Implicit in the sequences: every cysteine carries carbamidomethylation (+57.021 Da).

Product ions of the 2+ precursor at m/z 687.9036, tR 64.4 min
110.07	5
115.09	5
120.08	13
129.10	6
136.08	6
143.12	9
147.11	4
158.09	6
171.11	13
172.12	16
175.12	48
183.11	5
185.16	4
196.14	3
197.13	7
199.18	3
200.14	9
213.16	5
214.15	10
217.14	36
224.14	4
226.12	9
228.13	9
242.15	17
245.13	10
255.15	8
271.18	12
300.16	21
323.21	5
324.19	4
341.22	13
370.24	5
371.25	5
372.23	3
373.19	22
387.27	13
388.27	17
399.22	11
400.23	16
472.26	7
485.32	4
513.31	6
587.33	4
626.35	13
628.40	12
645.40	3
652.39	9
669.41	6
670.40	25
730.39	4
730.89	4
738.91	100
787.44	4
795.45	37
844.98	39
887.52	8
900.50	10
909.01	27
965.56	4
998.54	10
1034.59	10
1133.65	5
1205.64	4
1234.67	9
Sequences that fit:
  QLVFGTTPGLTIK - 90%
Mods: none
Elemental formula: C64H107N15O18
Error: +0.6 ppm
Share of listed intensity explained: 14%
Backbone bonds with an ion: 5 of 12
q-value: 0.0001
Neutral mass: 1373.793 Da
Order taken from the database: Q1-L2, G5-T7, P8-I12
Annotation: [(147.11, "y1 +K"), (628.40, "y6"), (887.52, "y9 +GTT"), (1034.59, "y10 +F"), (1133.65, "y11 +V"), (242.15, "b2 +QL"), (341.22, "b3 +V"), (129.10, "y1-H2O"), (224.14, "b2-H2O"), (323.21, "b3-H2O"), (324.19, "b3-NH3"), (214.15, "a2"), (120.08, "immonium F")]
Probable co-eluting peptide: MLQVLPQPRPNLSPFAPR, charge 3, m/z 687.72; its peaks: y1 175.12, b2 245.13, b3 373.19, b4 472.26, y5 587.33, y9 998.54

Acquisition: The biological source of the sample is Dehalobacter restrictus. Digest: trypsin. Precursors were fragmented using HCD; instrument: Orbitrap Exploris 480.